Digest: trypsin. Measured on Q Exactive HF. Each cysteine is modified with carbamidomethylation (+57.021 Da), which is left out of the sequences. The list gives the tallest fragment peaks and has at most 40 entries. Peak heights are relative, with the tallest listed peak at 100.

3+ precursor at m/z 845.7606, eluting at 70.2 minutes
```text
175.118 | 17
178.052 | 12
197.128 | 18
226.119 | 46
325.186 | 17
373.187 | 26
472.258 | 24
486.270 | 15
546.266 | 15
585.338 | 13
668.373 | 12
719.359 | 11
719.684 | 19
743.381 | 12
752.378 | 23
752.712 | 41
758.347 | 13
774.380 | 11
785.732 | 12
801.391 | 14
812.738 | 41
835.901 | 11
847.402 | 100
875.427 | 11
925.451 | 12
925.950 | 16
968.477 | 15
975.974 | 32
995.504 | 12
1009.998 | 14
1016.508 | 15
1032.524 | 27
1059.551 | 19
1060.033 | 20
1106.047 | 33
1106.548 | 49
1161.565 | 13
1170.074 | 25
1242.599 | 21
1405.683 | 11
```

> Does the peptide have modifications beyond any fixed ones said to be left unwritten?
Modifications to report: none.

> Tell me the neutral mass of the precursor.
Subtract 1.00728 from the m/z and multiply the result by 3: 2534.260 Da.

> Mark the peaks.
546.266 y4, 758.347 y6, 968.477 y8, 801.391 y13²⁺, 925.451 y15²⁺, 975.974 y16²⁺, 1032.524 y17²⁺, 1106.047 y18²⁺, 1170.074 y19²⁺, 812.738 y20³⁺, 197.128 b2, 325.186 b3, 472.258 b4, 585.338 b5, 995.504 b17²⁺, 1059.551 b18²⁺, 1161.565 y19-NH3²⁺, 668.373 b6-H2O, 373.187 PQF internal, 486.270 PQFI internal, 925.950 y15²⁺ 13C, 1106.548 y18²⁺ 13C

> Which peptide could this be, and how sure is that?
VPQFITTFAQYDRPLPDQHVY
Est. probability: 99%